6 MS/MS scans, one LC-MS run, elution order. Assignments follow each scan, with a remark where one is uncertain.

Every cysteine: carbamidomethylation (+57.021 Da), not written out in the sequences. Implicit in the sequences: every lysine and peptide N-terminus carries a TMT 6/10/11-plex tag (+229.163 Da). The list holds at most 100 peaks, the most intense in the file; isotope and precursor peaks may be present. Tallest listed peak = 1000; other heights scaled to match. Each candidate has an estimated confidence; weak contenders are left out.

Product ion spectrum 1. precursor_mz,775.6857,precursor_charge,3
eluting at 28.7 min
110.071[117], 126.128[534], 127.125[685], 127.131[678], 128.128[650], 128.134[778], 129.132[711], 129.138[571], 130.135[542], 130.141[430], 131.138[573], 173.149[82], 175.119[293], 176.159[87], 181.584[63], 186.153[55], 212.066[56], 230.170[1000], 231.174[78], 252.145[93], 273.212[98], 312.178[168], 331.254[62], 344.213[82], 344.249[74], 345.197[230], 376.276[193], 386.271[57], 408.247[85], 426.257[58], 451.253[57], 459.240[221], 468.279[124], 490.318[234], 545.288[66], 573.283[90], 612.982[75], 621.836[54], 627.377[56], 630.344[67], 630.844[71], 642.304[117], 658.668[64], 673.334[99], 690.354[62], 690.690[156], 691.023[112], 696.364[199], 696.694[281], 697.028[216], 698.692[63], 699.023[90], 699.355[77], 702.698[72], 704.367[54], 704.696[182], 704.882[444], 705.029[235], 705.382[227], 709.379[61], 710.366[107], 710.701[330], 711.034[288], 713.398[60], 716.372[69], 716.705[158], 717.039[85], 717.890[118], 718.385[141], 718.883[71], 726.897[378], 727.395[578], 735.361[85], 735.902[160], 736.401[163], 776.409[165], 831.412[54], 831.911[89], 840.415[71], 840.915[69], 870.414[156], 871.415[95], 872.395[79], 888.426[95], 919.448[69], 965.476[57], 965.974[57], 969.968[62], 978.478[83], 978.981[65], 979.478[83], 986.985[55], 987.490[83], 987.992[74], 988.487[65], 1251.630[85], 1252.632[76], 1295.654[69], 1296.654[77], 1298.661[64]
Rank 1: DNNS[+79.9663]IDKS[+79.9663]SYDRHR
Estimated probability: 55%
Other possibilities: DNNS[+79.9663]IDKSS[+79.9663]YDRHR, 35%
These differ only in where the modification sits.
From protein: Negative elongation factor E (PF3D7_0606100, C6KSQ9) | Residues: 394-407 | Observed mass: 2324.035 Da
Fragment assignments for the first candidate: immonium H (110.071), reporter ion (126.128), reporter ion (127.125), reporter ion (127.131), reporter ion (128.128), reporter ion (128.134), reporter ion (129.132), reporter ion (129.138), reporter ion (130.135), reporter ion (130.141), reporter ion (131.138), y1+ (175.119), intact tag (230.170), intact tag iso1 (231.174), y2+ (312.178), b1+ (345.197), y3-NH3+ (451.253), b2+ (459.240), y3+ (468.279), a3+ (545.288), b3+ (573.283), y8-H3PO4++ (630.344), y8-H3PO4++ iso1 (630.844), b4-H3PO4+ (642.304), b6-H3PO4+ (870.414), b6-H3PO4+ iso1 (871.415)

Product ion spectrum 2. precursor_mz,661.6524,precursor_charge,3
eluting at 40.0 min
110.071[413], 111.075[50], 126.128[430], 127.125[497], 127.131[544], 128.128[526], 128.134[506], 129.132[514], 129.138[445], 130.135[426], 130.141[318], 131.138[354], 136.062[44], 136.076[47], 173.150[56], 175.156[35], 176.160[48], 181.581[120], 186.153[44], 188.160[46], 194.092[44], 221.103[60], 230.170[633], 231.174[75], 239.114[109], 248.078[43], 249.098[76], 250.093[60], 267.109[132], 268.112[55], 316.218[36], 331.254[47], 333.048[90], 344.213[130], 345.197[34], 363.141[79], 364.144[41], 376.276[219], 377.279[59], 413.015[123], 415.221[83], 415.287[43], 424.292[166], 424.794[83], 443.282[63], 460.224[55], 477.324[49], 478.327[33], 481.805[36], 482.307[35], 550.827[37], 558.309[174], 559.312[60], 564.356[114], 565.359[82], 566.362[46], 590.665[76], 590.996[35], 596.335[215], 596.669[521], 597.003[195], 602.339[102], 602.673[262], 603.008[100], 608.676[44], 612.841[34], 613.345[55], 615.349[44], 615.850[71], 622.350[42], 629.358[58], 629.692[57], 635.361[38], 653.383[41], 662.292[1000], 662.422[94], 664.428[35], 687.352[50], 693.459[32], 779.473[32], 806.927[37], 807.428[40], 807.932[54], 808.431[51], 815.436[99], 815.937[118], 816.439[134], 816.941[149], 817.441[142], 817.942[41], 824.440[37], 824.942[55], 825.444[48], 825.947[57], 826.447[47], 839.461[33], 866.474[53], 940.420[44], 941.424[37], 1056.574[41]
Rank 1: NVDES[+79.9663]S[+79.9663]DNKK
Estimated probability: 90%
Molecular formula: C68[13C]12H136N17[15N]3O33P2 | Calculated monoisotopic mass: 1981.9368 Da | Explained intensity: 48% | Cleavages seen: 7 of 9 | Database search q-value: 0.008 | From protein: Bromodomain protein, putative (PF3D7_1234100, Q8I581) | Residues: 3528-3537 | Observed mass: 1981.935 Da
Fragment assignments: reporter ion (126.128), reporter ion (127.125), reporter ion (127.131), reporter ion (128.128), reporter ion (128.134), reporter ion (129.132), reporter ion (129.138), reporter ion (130.135), reporter ion (130.141), reporter ion (131.138), intact tag (230.170), intact tag iso1 (231.174), a1+ (316.218), b1+ (344.213), y1+ (376.276), y1+ iso1 (377.279), a2+ (415.287), y3++ (424.292), y3++ iso1 (424.794), b2+ (443.282), y4++ (481.805), y4++ iso1 (482.307), b3+ (558.309), b3+ iso1 (559.312), b4+ (687.352)

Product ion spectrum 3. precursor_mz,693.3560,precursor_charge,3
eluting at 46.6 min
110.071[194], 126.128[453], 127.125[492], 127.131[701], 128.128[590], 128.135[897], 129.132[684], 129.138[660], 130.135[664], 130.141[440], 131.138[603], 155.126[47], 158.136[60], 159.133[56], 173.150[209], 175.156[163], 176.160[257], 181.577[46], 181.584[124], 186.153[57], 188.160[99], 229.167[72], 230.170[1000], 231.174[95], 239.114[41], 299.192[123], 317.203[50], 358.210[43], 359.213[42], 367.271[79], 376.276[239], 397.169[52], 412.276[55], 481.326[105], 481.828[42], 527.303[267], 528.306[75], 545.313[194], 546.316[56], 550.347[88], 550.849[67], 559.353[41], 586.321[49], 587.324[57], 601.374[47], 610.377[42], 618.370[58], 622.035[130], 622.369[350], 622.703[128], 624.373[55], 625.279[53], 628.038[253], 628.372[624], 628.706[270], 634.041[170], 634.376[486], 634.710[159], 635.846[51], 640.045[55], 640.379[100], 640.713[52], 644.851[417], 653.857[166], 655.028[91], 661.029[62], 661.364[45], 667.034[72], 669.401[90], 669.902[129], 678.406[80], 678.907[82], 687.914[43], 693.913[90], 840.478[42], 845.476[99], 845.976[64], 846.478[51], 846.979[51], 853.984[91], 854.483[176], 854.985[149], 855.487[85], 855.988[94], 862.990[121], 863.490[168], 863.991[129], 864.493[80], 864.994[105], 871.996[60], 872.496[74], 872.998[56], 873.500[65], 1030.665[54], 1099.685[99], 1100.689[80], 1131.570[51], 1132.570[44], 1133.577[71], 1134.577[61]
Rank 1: S[+79.9663]LDHTSS[+79.9663]VEKK
Estimated probability: 50%
Other possibilities: SLDHT[+79.9663]SS[+79.9663]VEKK, 35%; something unlisted, 15%
These differ only in where the modification sits.
From protein: WD repeat-containing protein (PF3D7_0606600, C6KSR4) | Residues: 951-961 | Observed mass: 2077.046 Da
Fragment assignments for the first candidate: immonium H (110.071), reporter ion (126.128), reporter ion (127.125), reporter ion (127.131), reporter ion (128.128), reporter ion (128.135), reporter ion (129.132), reporter ion (129.138), reporter ion (130.135), reporter ion (130.141), reporter ion (131.138), intact tag (230.170), intact tag iso1 (231.174), y2++ (367.271), y1+ (376.276), b1+ (397.169), b2-H3PO4+ (412.276), y4++ (481.326), y4++ iso1 (481.828), b3-H3PO4+ (527.303), b3-H3PO4+ iso1 (528.306), y6-H3PO4++ (559.353), b3+ (625.279), y8-H3PO4++ (678.406), y8-H3PO4++ iso1 (678.907), y5-H3PO4+ (1030.665)

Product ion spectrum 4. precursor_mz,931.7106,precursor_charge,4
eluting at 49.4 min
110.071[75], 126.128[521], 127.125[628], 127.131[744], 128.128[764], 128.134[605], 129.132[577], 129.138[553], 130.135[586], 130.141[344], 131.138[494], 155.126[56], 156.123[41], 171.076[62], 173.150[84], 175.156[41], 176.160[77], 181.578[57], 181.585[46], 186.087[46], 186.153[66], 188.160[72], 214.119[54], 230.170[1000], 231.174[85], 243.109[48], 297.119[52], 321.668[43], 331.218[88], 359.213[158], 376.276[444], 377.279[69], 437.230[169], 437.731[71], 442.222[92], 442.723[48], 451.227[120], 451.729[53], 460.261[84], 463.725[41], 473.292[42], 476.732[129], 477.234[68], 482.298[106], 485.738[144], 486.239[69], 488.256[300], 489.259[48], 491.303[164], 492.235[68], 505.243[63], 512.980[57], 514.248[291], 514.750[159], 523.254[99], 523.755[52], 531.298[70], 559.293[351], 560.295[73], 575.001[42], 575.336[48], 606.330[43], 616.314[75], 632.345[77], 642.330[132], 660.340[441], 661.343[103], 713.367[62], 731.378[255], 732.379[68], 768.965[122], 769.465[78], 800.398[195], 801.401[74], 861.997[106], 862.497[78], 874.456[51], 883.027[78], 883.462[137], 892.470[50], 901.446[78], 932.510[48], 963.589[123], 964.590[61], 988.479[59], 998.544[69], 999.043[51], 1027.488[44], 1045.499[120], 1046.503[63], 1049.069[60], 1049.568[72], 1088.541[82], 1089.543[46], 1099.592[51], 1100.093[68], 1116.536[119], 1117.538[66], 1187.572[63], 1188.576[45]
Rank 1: EEATAST[+79.9663]SGAANQTTGTDADKTDKNDK
Estimated probability: 40%
Other possibilities: EEATAS[+79.9663]TSGAANQTTGTDADKTDKNDK, 35%; EEATASTS[+79.9663]GAANQTTGTDADKTDKNDK, 20%
These differ only in where the modification sits.
From protein: Polyadenylate-binding protein (PF3D7_1224300, Q8I5H4) | Residues: 271-297 | Observed mass: 3722.813 Da
Fragment assignments for the first candidate: reporter ion (126.128), reporter ion (127.125), reporter ion (127.131), reporter ion (128.128), reporter ion (128.134), reporter ion (129.132), reporter ion (129.138), reporter ion (130.135), reporter ion (130.141), reporter ion (131.138), intact tag (230.170), intact tag iso1 (231.174), a1+ (331.218), b1+ (359.213), y1+ (376.276), y1+ iso1 (377.279), a2+ (460.261), y2-H2O+ (473.292), b2+ (488.256), b2+ iso1 (489.259), y2+ (491.303), a3+ (531.298), b3+ (559.293), b3+ iso1 (560.295), a4+ (632.345), b4-H2O+ (642.330), b4+ (660.340), b4+ iso1 (661.343), b5-H2O+ (713.367), b5+ (731.378), b5+ iso1 (732.379), b6-H2O+ (800.398), b6-H2O+ iso1 (801.401), b7-H3PO4+ (901.446), b8-H3PO4+ (988.479), b9-H3PO4+ (1045.499), b9-H3PO4+ iso1 (1046.503), b10-H3PO4+ (1116.536), b10-H3PO4+ iso1 (1117.538), b11-H3PO4+ (1187.572), b11-H3PO4+ iso1 (1188.576)

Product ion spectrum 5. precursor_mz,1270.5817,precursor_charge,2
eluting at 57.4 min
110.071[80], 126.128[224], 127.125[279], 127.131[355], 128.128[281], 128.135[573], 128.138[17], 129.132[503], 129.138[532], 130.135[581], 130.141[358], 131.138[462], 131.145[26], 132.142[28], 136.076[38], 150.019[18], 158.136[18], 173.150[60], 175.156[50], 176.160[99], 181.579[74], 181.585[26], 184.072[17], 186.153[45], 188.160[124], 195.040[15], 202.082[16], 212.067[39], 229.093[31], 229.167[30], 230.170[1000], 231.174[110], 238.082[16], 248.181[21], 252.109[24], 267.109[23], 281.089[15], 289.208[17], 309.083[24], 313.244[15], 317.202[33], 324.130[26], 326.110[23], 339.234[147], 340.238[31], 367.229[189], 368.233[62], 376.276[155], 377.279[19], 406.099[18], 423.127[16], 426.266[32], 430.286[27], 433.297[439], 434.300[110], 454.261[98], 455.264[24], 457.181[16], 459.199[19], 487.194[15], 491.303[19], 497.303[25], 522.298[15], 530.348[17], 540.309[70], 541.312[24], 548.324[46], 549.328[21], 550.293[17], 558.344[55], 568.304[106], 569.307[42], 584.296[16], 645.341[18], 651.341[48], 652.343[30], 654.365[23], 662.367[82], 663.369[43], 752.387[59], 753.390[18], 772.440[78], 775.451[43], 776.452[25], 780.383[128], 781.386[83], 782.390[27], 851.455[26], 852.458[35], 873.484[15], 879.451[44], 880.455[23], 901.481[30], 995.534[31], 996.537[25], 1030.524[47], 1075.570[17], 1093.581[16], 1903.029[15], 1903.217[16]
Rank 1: HSNM[+15.9949]EVS[+79.9663]SQGYGYINDGK
Estimated probability: 60%
Other possibilities: HSNM[+15.9949]EVSS[+79.9663]QGYGYINDGK, 35%
These differ only in where the modification sits.
From protein: Inner membrane complex protein 1f, putative (PF3D7_1351700, A0A5K1K988) | Residues: 950-967 | Observed mass: 2539.149 Da
Fragment assignments for the first candidate: immonium H (110.071), reporter ion (126.128), reporter ion (127.125), reporter ion (127.131), reporter ion (128.128), reporter ion (128.135), reporter ion (128.138), reporter ion (129.132), reporter ion (129.138), reporter ion (130.135), reporter ion (130.141), reporter ion (131.138), reporter ion (131.145), reporter ion iso1 (132.142), immonium Y (136.076), intact tag (230.170), intact tag iso1 (231.174), a1+ (339.234), a1+ iso1 (340.238), b1+ (367.229), b1+ iso1 (368.233), y1+ (376.276), y1+ iso1 (377.279), a2+ (426.266), y2+ (433.297), y2+ iso1 (434.300), b2+ (454.261), b2+ iso1 (455.264), a3+ (540.309), a3+ iso1 (541.312), y3+ (548.324), y3+ iso1 (549.328), b3-H2O+ (550.293), b3+ (568.304), b3+ iso1 (569.307), y4-NH3+ (645.341), b4-CH4SO+ (651.341), b4-CH4SO+ iso1 (652.343), y4+ (662.367), y4+ iso1 (663.369), y5+ (775.451), y5+ iso1 (776.452), b5-CH4SO+ (780.383), b5-CH4SO+ iso1 (781.386), b5-CH4SO+ iso2 (782.390), b6-CH4SO+ (879.451), b6-CH4SO+ iso1 (880.455), y7+ (995.534), y7+ iso1 (996.537)

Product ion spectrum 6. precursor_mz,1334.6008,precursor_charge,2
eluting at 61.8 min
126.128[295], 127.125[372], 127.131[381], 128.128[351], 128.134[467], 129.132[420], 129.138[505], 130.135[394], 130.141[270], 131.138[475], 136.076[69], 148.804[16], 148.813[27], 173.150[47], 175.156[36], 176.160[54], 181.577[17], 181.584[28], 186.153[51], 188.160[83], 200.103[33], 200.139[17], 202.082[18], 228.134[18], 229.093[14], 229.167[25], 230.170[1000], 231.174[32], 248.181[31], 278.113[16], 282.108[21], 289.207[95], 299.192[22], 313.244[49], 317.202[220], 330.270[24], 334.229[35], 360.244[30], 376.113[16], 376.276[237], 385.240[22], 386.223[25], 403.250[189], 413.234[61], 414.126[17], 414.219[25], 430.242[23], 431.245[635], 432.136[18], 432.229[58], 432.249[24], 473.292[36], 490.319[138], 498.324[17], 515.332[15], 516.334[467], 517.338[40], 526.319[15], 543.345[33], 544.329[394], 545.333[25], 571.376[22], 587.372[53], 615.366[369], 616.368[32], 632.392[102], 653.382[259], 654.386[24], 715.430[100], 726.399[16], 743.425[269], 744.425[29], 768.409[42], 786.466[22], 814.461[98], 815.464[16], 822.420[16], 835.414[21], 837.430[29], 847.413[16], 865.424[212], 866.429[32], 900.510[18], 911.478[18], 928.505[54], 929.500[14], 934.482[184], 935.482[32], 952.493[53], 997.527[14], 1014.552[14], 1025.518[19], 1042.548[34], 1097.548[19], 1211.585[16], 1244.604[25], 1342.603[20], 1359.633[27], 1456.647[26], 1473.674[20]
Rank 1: SNIAQANNSDDNYPS[+79.9663]DYNK
Estimated probability: 98%
Molecular formula: C103[13C]8H169N28[15N]2O44P | Calculated monoisotopic mass: 2667.1856 Da | Explained intensity: 88% | Cleavages seen: 15 of 18 | From protein: Adenylyl cyclase beta (PF3D7_0802600, C0H4R1) | Residues: 276-294 | Observed mass: 2667.187 Da
Fragment assignments: reporter ion (126.128), reporter ion (127.125), reporter ion (127.131), reporter ion (128.128), reporter ion (128.134), reporter ion (129.132), reporter ion (129.138), reporter ion (130.135), reporter ion (130.141), reporter ion (131.138), immonium Y (136.076), int AQ (200.103), int NI-CO (200.139), int NS (202.082), int NI (228.134), int NN (229.093), intact tag (230.170), intact tag iso1 (231.174), int NY (278.113), a1+ (289.207), b1+ (317.202), y1+ (376.276), a2+ (403.250), b2-H2O+ (413.234), b2-NH3+ (414.219), b2+ (431.245), int NSDD (432.136), b2+ iso1 (432.249), y2-NH3+ (473.292), y2+ (490.319), a3+ (516.334), a3+ iso1 (517.338), b3-H2O+ (526.319), b3+ (544.329), b3+ iso1 (545.333), a4+ (587.372), b4+ (615.366), b4+ iso1 (616.368), y3+ (653.382), y3+ iso1 (654.386), a5+ (715.430), b5-NH3+ (726.399), b5+ (743.425), b5+ iso1 (744.425), y4+ (768.409), a6+ (786.466), b6+ (814.461), b6+ iso1 (815.464), y5-H3PO4+ (837.430), a7+ (900.510), b7-NH3+ (911.478), b7+ (928.505), b7+ iso1 (929.500), y6-H3PO4+ (934.482), y6-H3PO4+ iso1 (935.482), a8+ (1014.552), b8-NH3+ (1025.518), b8+ (1042.548), y7-H3PO4+ (1097.548), y8-H3PO4+ (1211.585), b10+ (1244.604), b11-NH3+ (1342.603), b11+ (1359.633), b12-NH3+ (1456.647), b12+ (1473.674)

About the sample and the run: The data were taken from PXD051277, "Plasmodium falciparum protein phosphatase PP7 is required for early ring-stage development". The sample was prepared from Plasmodium falciparum 3D7. Conditions of this sample: strain: 3D7 DiCre PP7-HA:loxP; material: schizonts (saponin-lysed parasite pellet); medium: RPMI 1640 with Albumax II in human erythrocytes; extract: SMOAC phosphopeptide enrichment, basic reversed-phase fractionation; tmt channels: vehicle (DMSO) vs rapamycin-induced PP7 disruption, 5 each; fraction: fraction 4. Proteins were proteolysed with trypsin. Mass spectrometer: Orbitrap Eclipse. Fragmentation method: HCD.